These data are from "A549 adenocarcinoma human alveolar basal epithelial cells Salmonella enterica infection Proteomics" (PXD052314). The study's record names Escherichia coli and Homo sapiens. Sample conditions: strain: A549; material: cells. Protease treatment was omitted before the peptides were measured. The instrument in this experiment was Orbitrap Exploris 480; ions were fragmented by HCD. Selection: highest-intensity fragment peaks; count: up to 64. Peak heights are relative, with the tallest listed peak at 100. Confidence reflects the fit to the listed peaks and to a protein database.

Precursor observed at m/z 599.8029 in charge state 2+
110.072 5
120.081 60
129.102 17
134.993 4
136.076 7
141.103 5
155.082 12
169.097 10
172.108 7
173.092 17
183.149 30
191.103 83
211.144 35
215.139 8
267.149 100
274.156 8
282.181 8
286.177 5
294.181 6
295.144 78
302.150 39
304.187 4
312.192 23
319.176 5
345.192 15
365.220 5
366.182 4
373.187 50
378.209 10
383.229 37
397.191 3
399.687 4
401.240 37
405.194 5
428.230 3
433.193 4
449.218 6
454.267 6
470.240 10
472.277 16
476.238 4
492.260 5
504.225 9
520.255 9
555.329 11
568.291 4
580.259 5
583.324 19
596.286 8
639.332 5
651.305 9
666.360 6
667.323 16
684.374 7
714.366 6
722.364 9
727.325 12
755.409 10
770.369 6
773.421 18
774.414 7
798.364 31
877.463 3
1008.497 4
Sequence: FFMPGFAPLTA (confident)
Mods: none | Elemental formula: C60H83N11O13S | Calculated monoisotopic mass: 1197.5893 Da | Error: +1.7 ppm | Measured neutral mass: 1197.591 Da | Stretches of unproven order: P4-G5, T10-A11
Peak annotations: immonium F 120.081, internal-AP-CO 141.103, internal-PG 155.082, internal-AP 169.097, y2-H2O 173.092, internal-PL-CO 183.149, y2 191.103, internal-PL 211.144, internal-LT 215.139, a2 267.149, internal-APL 282.181, y3-H2O 286.177, internal-PLT-H2O 294.181, b2 295.144, internal-PGF 302.150, y3 304.187, internal-PLT 312.192, internal-PGFA 373.187, y4-H2O 383.229, y4 401.240, internal-FMPG 433.193, y5-H2O 454.267, internal-PGFAP 470.240, y5 472.277, b5 580.259, internal-PGFAPL 583.324, b6 727.325, y8-H2O 755.409, a7 770.369, y8 773.421, b7 798.364, b9 1008.497